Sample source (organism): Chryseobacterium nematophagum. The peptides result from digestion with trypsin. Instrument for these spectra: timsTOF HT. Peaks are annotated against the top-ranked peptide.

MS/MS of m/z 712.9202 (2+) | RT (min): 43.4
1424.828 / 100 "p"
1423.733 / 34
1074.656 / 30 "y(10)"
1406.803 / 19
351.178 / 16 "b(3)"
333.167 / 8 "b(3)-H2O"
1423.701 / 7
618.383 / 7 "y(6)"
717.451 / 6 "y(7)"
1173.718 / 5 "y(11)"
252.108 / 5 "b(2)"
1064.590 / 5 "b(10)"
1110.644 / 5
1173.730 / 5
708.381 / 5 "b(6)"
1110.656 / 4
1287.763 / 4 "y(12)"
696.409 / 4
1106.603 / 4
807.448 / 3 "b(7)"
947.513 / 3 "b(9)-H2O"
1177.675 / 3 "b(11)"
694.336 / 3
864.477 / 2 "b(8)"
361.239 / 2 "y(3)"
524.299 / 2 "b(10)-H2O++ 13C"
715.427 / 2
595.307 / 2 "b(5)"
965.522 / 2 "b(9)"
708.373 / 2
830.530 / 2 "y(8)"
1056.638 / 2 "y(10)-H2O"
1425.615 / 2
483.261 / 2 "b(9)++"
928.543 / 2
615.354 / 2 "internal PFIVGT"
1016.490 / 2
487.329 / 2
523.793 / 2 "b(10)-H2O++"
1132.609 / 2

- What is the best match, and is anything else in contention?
  - HNVPFIVGTVLTK (near certain, 99%)

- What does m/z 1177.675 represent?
  The ion b(11) accounts for m/z 1177.675: the first 11 residues (HNVPFIVGTVL), charge 1+.

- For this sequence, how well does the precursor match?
  m/z (calc) = 712.9166; error = +5.0 ppm.

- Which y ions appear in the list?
  y3, y6, y7, y8, y10, y11 and y12.

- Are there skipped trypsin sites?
  Zero missed sites.